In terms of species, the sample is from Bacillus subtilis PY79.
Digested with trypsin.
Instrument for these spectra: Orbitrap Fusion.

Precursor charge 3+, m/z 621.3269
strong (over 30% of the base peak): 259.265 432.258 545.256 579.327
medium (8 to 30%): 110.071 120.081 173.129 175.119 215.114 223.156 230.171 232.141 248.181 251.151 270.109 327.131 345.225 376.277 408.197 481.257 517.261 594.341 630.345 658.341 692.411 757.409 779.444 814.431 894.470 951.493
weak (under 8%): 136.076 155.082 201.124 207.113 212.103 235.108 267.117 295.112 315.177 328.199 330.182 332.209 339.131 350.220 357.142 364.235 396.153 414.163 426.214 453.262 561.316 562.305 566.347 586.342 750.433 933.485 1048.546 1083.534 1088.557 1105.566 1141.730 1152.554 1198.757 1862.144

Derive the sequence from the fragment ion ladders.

Precursor neutral mass is 1860.959 Da (m/z 621.3269, charge state 3+).

From a start of water plus a proton (19.018), the y ions read from the C-terminal end:
y1 175.119: +156.101 = R
y2 232.141: +57.022 = G
y3 345.225: +113.084 = L/I
y4 432.258: +87.033 = S
y5 579.327: +147.069 = F
y6 692.411: +113.084 = L/I
y7 779.444: +87.033 = S
y8 894.470: +115.026 = D
y9 951.493: +57.023 = G
y10 1048.546: +97.053 = P
y11 1105.566: +57.020 = G
The gap from the last y ion to the whole peptide (MH+) is 756.40, which corresponds to residues left unassigned

b ions in order from the N-terminus, measured from a proton (1.007):
b2 295.112: +294.105 = a gap that could be F + M(+15.99), or M + Y
b3 408.197: +113.085 = L/I
b4 545.256: +137.059 = H
b5 658.341: +113.085 = L/I
b6 757.409: +99.068 = V
b7 814.431: +57.022 = G
b? 1083.534: +269.103 = residues left unassigned

Together the steps give {294.105}LHLVGPGDSLFSLGR, with each open stretch written as its mass. Each L may be isoleucine.

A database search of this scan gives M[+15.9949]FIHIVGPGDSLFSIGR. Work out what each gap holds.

294.105 Da is M[+15.9949]F, whose residues add up to 294.104.
Peptide mass: 1860.956 Da (calculated).

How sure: secure
Ions assigned:
175.119	y1
232.141	y2
345.225	y3
432.258	y4
579.327	y5
692.411	y6
779.444	y7
894.470	y8
951.493	y9
1048.546	y10
1105.566	y11
295.112	b2
408.197	b3
545.256	b4
658.341	b5
757.409	b6
814.431	b7
1083.534	b10
215.114	y2-NH3
328.199	y3-NH3
561.316	y5-H2O
562.305	y5-NH3
933.485	y9-H2O
481.257	b4-CH4SO
594.341	b5-CH4SO
750.433	b7-CH4SO
1152.554	b11-H2O
267.117	a2
517.261	a4
630.345	a5
155.082	internal GP
173.129	internal SL-CO
201.124	internal SL
207.113	internal FS-CO
212.103	internal GPG
223.156	internal IH-CO
235.108	internal FS
251.151	internal IH
270.109	internal PGD
327.131	internal GPGD
350.220	internal HIV
357.142	internal PGDS
364.235	internal IHI
110.071	imm H
120.081	imm F